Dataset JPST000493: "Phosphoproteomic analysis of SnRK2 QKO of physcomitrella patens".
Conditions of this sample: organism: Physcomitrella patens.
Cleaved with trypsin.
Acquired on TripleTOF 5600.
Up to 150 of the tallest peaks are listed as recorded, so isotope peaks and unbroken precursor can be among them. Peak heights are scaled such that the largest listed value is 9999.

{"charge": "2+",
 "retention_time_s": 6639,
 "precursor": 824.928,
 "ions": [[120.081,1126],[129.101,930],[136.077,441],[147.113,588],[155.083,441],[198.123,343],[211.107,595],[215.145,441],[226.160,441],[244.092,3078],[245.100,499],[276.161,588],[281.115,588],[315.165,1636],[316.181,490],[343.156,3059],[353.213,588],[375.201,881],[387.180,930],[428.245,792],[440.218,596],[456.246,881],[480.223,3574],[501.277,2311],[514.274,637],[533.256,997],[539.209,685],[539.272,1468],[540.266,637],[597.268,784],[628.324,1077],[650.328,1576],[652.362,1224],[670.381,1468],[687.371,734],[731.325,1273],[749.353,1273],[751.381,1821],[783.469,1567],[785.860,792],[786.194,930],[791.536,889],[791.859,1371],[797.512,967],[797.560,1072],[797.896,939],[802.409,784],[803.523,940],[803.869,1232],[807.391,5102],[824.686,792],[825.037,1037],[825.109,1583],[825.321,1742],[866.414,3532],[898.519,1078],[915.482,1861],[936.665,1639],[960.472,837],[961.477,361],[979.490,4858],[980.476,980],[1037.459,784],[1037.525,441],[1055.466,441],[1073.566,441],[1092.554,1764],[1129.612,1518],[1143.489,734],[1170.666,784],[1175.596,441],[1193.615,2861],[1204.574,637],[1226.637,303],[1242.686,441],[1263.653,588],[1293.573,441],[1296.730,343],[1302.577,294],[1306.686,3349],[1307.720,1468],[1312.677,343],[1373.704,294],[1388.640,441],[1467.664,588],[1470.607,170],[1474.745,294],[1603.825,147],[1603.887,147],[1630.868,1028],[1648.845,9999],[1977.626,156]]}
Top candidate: DAGVITLIDTGIGM[Oxidation]TR
ID confidence: 90%
Mods: oxidation on M14 | Chemical formula: C69H121N19O25S | Calculated monoisotopic mass: 1647.8502 Da | Share of listed intensity explained: 36% | Bonds covered: 11 of 15 | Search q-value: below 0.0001 | Order not fixed by the main ion series: D1-G3, G11-I12, G13-M14
Fragment assignments: 244.092: b3 | 276.161: y2 | 315.165: a4 | 343.156: b4 | 456.246: b5 | 480.223: y4 | 539.272: b6-H2O | 650.328: y6 | 652.362: b7-H2O | 670.381: b7 | 751.381: y7 | 783.469: b8 | 802.409: y8-CH4SO | 866.414: y8 | 979.490: y9 | 1092.554: y10 | 1175.596: y11-H2O | 1193.615: y11 | 1306.686: y12 | 1373.704: b14 | 1474.745: b15